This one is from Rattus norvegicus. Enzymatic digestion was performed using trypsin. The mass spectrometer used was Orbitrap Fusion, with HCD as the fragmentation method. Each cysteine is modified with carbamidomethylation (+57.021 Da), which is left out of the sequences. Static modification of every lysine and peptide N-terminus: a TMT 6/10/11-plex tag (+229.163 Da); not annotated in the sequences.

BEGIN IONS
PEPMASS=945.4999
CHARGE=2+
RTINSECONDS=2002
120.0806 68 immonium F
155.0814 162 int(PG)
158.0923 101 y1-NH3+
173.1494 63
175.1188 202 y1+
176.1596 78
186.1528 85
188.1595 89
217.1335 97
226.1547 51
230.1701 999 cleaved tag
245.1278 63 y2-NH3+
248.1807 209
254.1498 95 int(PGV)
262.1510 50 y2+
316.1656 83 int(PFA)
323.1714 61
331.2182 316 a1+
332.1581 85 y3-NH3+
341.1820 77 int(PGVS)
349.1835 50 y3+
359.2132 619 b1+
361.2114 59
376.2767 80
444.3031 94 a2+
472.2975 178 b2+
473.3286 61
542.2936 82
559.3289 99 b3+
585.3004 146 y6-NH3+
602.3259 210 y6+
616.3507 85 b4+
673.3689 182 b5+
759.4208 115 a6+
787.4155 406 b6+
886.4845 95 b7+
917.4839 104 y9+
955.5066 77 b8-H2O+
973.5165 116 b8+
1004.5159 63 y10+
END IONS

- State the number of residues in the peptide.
  17 residues in total.

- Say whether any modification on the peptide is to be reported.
  Modifications to report: none.

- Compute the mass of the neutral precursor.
  1888.985 Da, the result of (m/z minus 1.00728) times 2.

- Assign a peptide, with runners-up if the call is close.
  #1 EISGGNVSPFAPGVSSR [very high, 99%]